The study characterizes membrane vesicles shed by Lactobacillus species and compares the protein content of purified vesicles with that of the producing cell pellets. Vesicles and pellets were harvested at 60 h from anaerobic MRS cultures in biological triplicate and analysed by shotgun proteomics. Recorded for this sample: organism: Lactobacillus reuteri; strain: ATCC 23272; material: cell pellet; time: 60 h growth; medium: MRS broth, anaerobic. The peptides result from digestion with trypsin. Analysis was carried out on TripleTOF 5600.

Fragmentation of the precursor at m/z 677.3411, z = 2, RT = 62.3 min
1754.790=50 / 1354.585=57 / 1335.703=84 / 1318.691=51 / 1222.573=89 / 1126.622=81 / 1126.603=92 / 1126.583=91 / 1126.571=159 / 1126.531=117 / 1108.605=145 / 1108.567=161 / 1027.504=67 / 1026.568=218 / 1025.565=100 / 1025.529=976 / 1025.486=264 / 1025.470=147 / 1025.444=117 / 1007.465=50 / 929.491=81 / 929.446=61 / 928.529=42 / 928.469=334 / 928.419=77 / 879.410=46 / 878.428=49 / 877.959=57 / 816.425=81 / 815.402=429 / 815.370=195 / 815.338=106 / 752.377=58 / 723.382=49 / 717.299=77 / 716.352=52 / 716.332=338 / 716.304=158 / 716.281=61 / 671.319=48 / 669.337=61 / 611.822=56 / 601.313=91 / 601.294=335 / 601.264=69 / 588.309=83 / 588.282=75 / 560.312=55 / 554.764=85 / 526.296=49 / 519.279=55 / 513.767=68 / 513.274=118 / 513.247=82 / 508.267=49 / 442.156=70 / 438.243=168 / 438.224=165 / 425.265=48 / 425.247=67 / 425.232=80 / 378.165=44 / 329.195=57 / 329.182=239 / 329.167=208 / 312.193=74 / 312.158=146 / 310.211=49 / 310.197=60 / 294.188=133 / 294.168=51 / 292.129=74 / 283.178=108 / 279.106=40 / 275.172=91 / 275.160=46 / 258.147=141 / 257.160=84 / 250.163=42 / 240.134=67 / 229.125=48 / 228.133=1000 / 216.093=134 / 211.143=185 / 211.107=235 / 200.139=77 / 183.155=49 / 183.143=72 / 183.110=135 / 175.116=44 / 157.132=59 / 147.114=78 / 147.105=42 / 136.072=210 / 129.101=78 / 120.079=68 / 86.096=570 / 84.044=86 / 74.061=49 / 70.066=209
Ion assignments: 70.066 immonium P | 74.061 immonium T | 84.044 immonium Q-NH3 | 86.096 immonium L/I | 129.101 y1-H2O | 147.114 y1 | 200.139 a2 | 211.107 b2-NH3 | 211.143 int PL | 228.133 b2 | 257.160 y2-H2O | 258.147 y2-NH3 | 275.172 y2 | 292.129 int YQ | 310.211 int PLV | 312.158 b3-NH3 | 312.193 int TPL | 329.182 b3 | 378.165 int VDY | 425.247 int PLVD | 438.243 y3 | 442.156 int DYY | 513.274 y8^2 | 513.767 y8^2 iso1 | 588.309 int PLVDY | 601.294 y4 | 611.822 y10-H2O^2 | 716.332 y5 | 815.402 y6 | 928.469 y7 | 1025.529 y8 | 1108.567 y9-H2O | 1126.583 y9 | 1222.573 y10-H2O
Candidates, best first:
1. LNTPLVDYYQK 99%
Modifications: none
Chemical formula: C63H96N14O19
Backbone bonds with an ion: 9 of 10
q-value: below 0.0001
Neutral mass: 1352.668 Da
Residues the ladder does not order: L1-N2